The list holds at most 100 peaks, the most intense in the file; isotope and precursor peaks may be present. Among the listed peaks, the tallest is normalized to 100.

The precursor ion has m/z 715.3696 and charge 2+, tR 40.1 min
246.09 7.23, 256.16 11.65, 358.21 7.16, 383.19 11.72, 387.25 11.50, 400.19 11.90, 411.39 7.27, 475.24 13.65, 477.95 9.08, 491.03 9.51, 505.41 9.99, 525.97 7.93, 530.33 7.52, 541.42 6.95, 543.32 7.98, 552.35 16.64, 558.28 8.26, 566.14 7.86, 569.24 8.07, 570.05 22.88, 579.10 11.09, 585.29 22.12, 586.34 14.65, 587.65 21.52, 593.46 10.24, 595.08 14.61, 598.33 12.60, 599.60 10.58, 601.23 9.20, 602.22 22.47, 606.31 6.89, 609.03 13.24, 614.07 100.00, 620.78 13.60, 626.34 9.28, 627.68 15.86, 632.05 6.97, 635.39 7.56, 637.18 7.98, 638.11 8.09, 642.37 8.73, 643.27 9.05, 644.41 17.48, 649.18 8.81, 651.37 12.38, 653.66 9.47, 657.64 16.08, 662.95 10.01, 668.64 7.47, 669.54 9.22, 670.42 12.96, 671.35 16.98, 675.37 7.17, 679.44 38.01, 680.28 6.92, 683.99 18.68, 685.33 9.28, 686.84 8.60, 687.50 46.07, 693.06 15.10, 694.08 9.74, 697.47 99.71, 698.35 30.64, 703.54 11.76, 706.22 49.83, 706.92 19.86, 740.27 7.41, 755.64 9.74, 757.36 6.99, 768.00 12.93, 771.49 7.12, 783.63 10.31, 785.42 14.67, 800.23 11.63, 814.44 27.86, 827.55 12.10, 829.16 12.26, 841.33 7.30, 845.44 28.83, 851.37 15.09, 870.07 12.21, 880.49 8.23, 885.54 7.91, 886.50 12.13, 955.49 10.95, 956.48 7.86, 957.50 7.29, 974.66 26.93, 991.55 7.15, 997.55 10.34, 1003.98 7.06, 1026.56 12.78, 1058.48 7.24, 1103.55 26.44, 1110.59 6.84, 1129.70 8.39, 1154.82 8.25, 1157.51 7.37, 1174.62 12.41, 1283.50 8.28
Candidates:
1. AALAEEKNQAQEK	firm
Modifications: none
Matched intensity: 20%
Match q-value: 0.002
Peptide ends: one end was not made by the enzyme
Stretches of unproven order: K7-N8, Q11-E12
Ions assigned:
256.16,b3
475.24,y4
543.32,y9-H2O(2+)
552.35,y9(2+)
585.29,b6
644.41,y11(2+)
706.22,precursor-H2O(2+)
827.55,b8
845.44,y7
955.49,b9
974.66,y8
1026.56,b10
1103.55,y9
1157.51,y10-NH3
1174.62,y10
1283.50,b12

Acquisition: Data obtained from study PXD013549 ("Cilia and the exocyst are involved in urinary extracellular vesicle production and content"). The sample is from Canis lupus familiaris. The sample: strain: MDCK; material: extracellular vesicles from conditioned medium; medium: MEM with 5% exosome-depleted FBS; extract: ultracentrifugation pellet, tryptic digest. Cleavage enzyme: trypsin. The spectra were recorded on LTQ Orbitrap Elite. Fragment m/z values are accurate only to about 0.5.